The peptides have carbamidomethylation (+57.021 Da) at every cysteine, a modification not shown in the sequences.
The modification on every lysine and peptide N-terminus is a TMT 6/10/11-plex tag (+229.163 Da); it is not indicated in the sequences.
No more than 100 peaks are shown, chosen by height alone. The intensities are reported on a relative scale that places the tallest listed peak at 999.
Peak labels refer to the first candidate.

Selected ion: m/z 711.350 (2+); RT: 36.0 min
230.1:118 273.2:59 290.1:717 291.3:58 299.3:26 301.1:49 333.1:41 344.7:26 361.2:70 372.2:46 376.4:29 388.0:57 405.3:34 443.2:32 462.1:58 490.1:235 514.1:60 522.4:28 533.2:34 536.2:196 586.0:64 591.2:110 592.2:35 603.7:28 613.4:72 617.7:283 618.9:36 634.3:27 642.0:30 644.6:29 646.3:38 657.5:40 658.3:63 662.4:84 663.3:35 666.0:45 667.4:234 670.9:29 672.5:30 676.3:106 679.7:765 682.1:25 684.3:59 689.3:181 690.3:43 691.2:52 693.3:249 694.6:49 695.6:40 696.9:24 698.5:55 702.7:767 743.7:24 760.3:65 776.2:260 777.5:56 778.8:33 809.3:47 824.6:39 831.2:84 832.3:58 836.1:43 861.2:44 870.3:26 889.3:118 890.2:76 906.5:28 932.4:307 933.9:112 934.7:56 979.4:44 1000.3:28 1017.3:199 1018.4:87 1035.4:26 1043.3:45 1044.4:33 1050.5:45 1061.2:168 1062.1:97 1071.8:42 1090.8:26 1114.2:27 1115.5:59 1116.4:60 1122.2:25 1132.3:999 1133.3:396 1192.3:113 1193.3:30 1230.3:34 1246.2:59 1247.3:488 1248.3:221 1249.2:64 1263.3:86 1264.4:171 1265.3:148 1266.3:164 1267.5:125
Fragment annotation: 290.1 is y2, 533.2 is y4, 760.3 is y6, 831.2 is y7, 932.4 is y8, 1061.2 is y9, 361.2 is b1, 490.1 is b2, 591.2 is b3, 662.4 is b4, 776.2 is b5, 889.3 is b6, 1017.3 is b7, 1132.3 is b8, 1247.3 is b9, 388.0 is y3-NH3, 1043.3 is y9-H2O, 1000.3 is b7-NH3, 1115.5 is b8-NH3, 333.1 is a1, 462.1 is a2, 634.3 is a4, 592.2 is b3 isotope, 663.3 is b4 isotope, 832.3 is y7 isotope, 890.2 is b6 isotope, 1018.4 is b7 isotope, 1062.1 is y9 isotope, 1133.3 is b8 isotope, 1248.3 is b9 isotope
Leading candidate: METANLQDDR [99%]
Calculated mass: 1420.6819 Da | Share of listed intensity explained: 47% | Bonds covered: 9 of 9 | From protein: PHD finger protein 3 (Phf3, B2RQG2) | Order taken from the database: none

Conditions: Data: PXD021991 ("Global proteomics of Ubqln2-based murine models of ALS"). Organisms in this study: Homo sapiens and Mus musculus. Conditions of this sample: material: hippocampus; tmt channels: Ubqln2 knockout and wild type littermates mixed; method: TMT10-plex SPS-MS3, Orbitrap Fusion; fraction: 7. Proteolysis was carried out with trypsin. Fragment ions were generated by CID. Low-resolution MS/MS; allow 0.5 m/z on fragment masses.